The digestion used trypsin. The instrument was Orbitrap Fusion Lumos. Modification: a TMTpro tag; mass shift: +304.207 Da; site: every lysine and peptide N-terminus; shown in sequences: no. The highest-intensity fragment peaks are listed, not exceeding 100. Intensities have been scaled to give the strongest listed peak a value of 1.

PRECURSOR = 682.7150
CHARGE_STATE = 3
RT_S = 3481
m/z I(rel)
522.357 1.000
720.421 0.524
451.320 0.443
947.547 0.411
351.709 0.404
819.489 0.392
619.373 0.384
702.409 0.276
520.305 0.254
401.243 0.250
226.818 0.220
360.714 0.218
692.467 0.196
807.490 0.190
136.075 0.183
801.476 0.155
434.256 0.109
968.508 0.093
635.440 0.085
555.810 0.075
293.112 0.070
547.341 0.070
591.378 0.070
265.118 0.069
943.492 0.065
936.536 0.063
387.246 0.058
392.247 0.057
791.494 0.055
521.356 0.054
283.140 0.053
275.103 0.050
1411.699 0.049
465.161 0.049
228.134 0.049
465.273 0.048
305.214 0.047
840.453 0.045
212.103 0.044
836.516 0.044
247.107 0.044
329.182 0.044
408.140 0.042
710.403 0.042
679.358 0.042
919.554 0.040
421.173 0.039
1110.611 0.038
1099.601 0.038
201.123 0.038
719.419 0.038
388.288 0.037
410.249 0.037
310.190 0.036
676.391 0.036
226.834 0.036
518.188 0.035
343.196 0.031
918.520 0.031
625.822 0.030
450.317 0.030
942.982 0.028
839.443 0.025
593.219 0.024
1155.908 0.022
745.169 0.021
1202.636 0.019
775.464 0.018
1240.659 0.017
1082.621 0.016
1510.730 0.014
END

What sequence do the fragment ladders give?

In neutral form, the 3+ precursor at m/z 682.7150 has a mass of 2045.123 Da.

Here is the y series, read from the C-terminus and starting from water plus a proton (19.018):
y1 451.320: +432.302 = K(+304.21)
y2 522.357: +71.037 = A
y3 635.440: +113.083 = L/I
y4 692.467: +57.027 = G
y5 807.490: +115.023 = perhaps D
y6 936.536: +129.046 = E
y7 1099.601: +163.065 = Y
Step from the final y ion to the whole peptide (MH+): 946.53 = a gap that this step does not resolve

The b-ion series, read from the N-terminus, with a start of 1.007 (one proton):
b1 392.247: +391.240 = S with the terminal +304.21
b2 520.305: +128.058 = Q
b3 619.373: +99.068 = V
b4 720.421: +101.048 = T
b5 819.489: +99.068 = V
b6 947.547: +128.058 = Q
b7 1110.611: +163.064 = Y
b ion 1411.699: +301.088 = a gap that could be D + W
From the end of the b ladder to the whole peptide (MH+, less water): 616.42 = a gap that this step does not resolve

That gives SQVTVQYE[gap 115.023]GLAK; these steps do not settle the rest. L = Leu or Ile.

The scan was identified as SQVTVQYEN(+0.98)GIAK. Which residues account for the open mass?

115.023 Da is N(+0.98), whose residues add up to 115.027.
Its calculated mass is 2045.129 Da, and the precursor gives 2045.123.

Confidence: very strong
Peak identities: 451.320: y1, 522.357: y2, 635.440: y3, 692.467: y4, 807.490: y5, 936.536: y6, 1099.601: y7, 392.247: b1, 520.305: b2, 619.373: b3, 720.421: b4, 819.489: b5, 947.547: b6, 1110.611: b7, 1411.699: b10, 918.520: y6-18, 702.409: b4-18, 801.476: b5-18, 591.378: a3, 791.494: a5, 919.554: a6, 1082.621: a7, 201.123: internal VT, 228.134: internal QV, 265.118: internal YE-28, 275.103: internal YE-18, 293.112: internal YE, 329.182: internal QVT, 408.140: internal YEN(+0.98), 421.173: internal QYE, 465.161: internal YEN(+0.98)G, 136.075: immonium Y, 305.214: tag ion